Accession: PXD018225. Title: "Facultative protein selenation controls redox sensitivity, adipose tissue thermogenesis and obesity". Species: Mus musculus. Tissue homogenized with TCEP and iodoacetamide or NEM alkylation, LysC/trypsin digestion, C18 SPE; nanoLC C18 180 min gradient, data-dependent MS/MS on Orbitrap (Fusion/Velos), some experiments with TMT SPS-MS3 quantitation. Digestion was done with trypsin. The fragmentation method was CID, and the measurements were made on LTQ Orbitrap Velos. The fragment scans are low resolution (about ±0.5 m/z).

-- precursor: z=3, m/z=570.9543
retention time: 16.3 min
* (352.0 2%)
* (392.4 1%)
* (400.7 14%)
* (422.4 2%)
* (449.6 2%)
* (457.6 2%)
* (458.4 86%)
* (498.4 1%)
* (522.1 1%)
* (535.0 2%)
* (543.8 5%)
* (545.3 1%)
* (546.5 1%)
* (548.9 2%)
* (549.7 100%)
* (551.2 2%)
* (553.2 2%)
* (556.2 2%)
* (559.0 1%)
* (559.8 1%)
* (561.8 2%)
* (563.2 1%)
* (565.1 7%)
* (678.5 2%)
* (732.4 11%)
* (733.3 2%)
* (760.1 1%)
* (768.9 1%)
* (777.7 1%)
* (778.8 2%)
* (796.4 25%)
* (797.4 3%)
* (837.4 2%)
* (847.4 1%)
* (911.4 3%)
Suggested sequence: (+229.16)-RQNGDDPLM(+15.99)TYR (confidence 90%)
Calculated monoisotopic mass: 1709.8358 Da | Precursor error: +3.1 ppm | Matched intensity: 47% | Bonds covered: 2 of 11 | Source protein: Prelamin-A/C (Lmna, P48678) | Residues: 471-482 | Species: Mus musculus | Neutral mass: 1709.841 Da | Order taken from the database: R1-D5, P7-R12
Assigned peaks: 458.4 is b6 2+ | 796.4 is y6 | 400.7 is b5 2+ | 565.1 is precursor-H2O 3+ | 797.4 is y6 M+1 | 911.4 is y7